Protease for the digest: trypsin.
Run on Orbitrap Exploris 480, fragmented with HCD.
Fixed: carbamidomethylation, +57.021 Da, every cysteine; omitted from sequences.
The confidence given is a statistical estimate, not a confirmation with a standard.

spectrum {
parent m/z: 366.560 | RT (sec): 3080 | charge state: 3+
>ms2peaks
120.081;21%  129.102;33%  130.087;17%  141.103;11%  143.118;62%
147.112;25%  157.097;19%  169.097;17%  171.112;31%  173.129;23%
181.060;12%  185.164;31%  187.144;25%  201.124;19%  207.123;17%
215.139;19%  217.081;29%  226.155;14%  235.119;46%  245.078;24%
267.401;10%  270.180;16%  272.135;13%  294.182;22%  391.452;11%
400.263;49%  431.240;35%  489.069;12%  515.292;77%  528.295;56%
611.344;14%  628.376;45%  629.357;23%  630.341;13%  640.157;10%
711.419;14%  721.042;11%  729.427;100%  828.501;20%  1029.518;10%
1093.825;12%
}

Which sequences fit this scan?
1. VGLVTLN(+0.98)RPK - 99%

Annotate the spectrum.
y1 (147.112), y3 (400.263), y4 (515.292), y5 (628.376), y6 (729.427), y7 (828.501), b2 (157.097), b3 (270.180), y1-NH3 (130.087), y2-H2O (226.155), y5-NH3 (611.344), y6-H2O (711.419), a2 (129.102), int. GL-CO (143.118), int. GL (171.112), int. VT-CO (173.129), int. TL-CO (187.144), int. VT (201.124), int. TL (215.139), int. N(+0.98)R (272.135)

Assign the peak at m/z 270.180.
The ion b3 gives the peak at m/z 270.180; it corresponds to the first 3 residues (VGL), charge 1+.